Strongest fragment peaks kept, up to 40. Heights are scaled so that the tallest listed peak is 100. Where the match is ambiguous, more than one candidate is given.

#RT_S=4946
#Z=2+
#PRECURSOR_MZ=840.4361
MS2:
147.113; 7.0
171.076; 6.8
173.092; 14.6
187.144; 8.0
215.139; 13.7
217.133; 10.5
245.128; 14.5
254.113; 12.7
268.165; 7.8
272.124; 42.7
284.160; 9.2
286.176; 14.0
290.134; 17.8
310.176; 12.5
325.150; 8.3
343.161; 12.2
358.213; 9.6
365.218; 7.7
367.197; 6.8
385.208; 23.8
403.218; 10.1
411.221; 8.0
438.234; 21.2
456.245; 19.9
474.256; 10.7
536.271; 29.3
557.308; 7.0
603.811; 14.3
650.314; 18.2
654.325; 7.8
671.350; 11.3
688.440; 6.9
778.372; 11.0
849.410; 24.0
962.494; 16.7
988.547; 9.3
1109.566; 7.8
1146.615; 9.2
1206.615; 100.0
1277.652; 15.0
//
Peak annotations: y1 147.113, y2 310.176, y4 536.271, y5 650.314, y6 778.372, y7 849.410, y8 962.494, y9 1109.566, y10 1206.615, y10(2+) 603.811, y11 1277.652, b3 290.134, b4 403.218, b5 474.256, b2-H2O 171.076, b3-H2O 272.124, b4-H2O 385.208, b5-H2O 456.245, TL-CO internal 187.144, TL internal 215.139, PF-CO internal 217.133, PF internal 245.128, TLA-H2O internal 268.165, TLA internal 286.176, PFL internal 358.213, PFLAQ internal 557.308, PFLAQN internal 671.350
Rank 1: TSTLAPFLAQNPEYK
How sure: 99%
Precursor error: +0.6 ppm
Matched intensity: 78%
Bonds covered: 11 of 14
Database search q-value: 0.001

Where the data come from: The sample comes from Phaffia rhodozyma. Experimental condition: strain: CBS 6938; material: cells; time: 12 h culture; extract: K-ε-GG ubiquitin remnant peptide enrichment. The proteins were cleaved with trypsin. Recorded with HCD fragmentation (instrument: Q Exactive HF-X).